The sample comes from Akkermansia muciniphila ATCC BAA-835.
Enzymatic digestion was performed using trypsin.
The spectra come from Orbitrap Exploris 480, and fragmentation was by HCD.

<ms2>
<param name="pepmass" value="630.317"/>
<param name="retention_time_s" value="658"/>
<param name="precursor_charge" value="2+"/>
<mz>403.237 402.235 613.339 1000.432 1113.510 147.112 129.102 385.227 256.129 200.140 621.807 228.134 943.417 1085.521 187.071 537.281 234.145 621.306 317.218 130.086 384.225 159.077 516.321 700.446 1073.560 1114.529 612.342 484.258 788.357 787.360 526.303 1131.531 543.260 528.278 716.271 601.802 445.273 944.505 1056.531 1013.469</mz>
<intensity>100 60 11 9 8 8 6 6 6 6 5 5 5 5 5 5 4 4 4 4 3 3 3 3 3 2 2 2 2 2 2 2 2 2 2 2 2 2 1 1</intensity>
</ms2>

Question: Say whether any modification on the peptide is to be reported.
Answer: None.

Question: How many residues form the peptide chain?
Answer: 11 residues long.

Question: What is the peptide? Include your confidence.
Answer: GEEEDRVQGLK (99%)

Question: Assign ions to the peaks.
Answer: 129.10 (y1-H2O); 130.09 (y1-NH3); 147.11 (y1); 159.08 (a2); 187.07 (b2); 317.22 (y3); 445.27 (y4); 528.28 (y9-H2O^2); 537.28 (y9^2); 601.80 (y10^2); 621.31 (parent-H2O^2); 621.81 (parent-NH3^2); 700.45 (y6); 943.42 (b8); 944.51 (y8); 1000.43 (b9); 1056.53 (y9-NH3); 1073.56 (y9); 1085.52 (a10); 1113.51 (b10)

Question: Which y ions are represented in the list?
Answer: y1, y3, y4, y6, y8, y9 and y10.

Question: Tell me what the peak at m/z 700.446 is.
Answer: m/z 700.446, ion y6, the last 6 residues (RVQGLK), charge 1+.

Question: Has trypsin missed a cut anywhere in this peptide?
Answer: 1, namely after R6.